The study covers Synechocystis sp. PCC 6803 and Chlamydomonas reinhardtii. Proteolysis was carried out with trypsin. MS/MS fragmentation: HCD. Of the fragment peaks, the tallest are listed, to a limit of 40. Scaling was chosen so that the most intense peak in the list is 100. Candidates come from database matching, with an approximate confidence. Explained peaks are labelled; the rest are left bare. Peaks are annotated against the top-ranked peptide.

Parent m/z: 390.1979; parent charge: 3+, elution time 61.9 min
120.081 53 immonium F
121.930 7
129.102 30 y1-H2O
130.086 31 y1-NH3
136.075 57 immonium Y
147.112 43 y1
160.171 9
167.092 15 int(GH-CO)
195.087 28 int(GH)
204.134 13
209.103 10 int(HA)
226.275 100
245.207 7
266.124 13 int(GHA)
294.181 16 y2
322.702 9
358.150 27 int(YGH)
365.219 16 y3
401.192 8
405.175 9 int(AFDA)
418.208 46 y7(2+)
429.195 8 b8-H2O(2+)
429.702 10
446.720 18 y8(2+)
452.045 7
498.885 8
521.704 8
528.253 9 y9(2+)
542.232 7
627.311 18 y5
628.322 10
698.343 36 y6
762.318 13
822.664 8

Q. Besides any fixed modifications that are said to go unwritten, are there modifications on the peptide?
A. No modifications to list.

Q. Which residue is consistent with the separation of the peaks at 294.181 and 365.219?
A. The distance between the peaks is 71.038, which fits the residue mass of alanine (A), 71.037.

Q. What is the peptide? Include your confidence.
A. LYGHAFDAFK - very high, 99%

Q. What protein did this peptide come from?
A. S1 motif domain-containing protein (CHLRE_12g490000v5, A0A2K3D261, Chlamydomonas reinhardtii), residues 138 to 147.

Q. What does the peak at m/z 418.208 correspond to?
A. What appears at m/z 418.208 is y7(2+), namely the last 7 residues (HAFDAFK), charge 2+.

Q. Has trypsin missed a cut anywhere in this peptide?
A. No missed cleavages.